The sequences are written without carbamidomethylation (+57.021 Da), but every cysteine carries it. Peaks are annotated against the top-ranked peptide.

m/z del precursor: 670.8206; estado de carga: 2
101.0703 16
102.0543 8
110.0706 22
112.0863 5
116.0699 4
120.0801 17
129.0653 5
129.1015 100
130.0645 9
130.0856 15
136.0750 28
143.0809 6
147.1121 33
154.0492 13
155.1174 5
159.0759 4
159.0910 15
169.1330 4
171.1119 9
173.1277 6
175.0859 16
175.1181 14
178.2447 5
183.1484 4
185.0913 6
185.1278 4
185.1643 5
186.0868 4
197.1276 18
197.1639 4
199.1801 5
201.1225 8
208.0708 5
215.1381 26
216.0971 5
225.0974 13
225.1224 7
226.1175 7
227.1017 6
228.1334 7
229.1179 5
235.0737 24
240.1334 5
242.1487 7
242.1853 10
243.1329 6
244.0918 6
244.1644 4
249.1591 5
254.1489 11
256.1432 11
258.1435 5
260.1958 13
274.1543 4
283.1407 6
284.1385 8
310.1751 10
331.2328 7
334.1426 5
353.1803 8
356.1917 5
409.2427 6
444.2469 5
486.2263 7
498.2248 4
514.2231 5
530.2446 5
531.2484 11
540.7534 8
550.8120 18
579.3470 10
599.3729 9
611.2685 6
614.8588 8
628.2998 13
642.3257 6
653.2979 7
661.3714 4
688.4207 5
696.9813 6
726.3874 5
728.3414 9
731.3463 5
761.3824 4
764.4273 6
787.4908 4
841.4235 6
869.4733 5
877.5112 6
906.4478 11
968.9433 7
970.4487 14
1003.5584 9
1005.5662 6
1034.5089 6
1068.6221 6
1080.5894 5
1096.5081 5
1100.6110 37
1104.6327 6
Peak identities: {"101.0703": "Q immonium", "102.0543": "a1", "120.0801": "F immonium", "129.1015": "y1-H2O", "130.0856": "y1-NH3", "147.1121": "y1", "215.1381": "a2", "225.1224": "b2-H2O", "243.1329": "b2", "260.1958": "y2", "331.2328": "y3", "353.1803": "b3-H2O", "540.7534": "y9-H2O++", "579.3470": "y5", "726.3874": "y6", "906.4478": "y8-CH4SO", "970.4487": "y8", "1034.5089": "y9-CH4SO"}
Possible sequences:
1. ELQDEM[+15.9949]TFALK, probability 99%
Molecular formula: C58H93N13O21S
Error: -4.7 ppm
Measured neutral mass: 1339.627 Da
Likely interfering peptide: IKPSEVSEVLLK [z=2] - b2 242.1853, y6 688.4207, y7 787.4908, y9 1003.5584, y10 1100.6110

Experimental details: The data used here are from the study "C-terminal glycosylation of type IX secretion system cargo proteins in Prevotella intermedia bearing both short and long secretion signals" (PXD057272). In terms of species, the sample is from Prevotella intermedia ATCC 25611 = DSM 20706. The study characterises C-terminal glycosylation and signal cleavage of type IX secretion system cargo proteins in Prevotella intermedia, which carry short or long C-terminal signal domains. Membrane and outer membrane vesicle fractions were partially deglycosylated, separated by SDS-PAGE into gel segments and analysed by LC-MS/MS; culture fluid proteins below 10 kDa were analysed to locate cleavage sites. enzyme=trypsin. MS instrument: Orbitrap Fusion Lumos.